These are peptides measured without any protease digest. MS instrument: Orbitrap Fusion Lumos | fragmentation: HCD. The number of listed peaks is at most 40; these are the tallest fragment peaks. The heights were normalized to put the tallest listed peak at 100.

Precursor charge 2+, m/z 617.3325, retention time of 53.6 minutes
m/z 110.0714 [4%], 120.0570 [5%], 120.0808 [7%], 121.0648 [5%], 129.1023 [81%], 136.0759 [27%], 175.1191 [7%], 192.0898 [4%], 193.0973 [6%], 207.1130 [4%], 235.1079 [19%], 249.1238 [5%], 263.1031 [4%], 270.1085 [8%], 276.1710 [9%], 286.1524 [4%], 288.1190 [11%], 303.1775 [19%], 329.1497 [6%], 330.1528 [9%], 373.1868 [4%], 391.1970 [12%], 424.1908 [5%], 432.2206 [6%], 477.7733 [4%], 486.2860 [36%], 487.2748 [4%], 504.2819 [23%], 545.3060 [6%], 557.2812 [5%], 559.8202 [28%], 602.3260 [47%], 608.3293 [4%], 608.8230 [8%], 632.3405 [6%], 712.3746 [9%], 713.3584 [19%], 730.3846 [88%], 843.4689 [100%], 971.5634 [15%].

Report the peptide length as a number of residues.
The peptide has 10 residues.

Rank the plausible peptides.
DFKIQGLEQR (prob. 99%)

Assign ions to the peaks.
{"immonium F": 120.08, "y1": 175.12, "a2": 235.11, "b2": 263.10, "internal FK": 276.17, "y2-NH3": 286.15, "y2": 303.18, "b3-H2O": 373.19, "b3": 391.20, "y3": 432.22, "y8-NH3²⁺": 477.77, "y8²⁺": 486.29, "b4": 504.28, "y4": 545.31, "y9²⁺": 559.82, "y5": 602.33, "precursor-H2O²⁺": 608.33, "precursor-NH3²⁺": 608.82, "b5": 632.34, "y6-H2O": 712.37, "y6-NH3": 713.36, "y6": 730.38, "y7": 843.47, "y8": 971.56}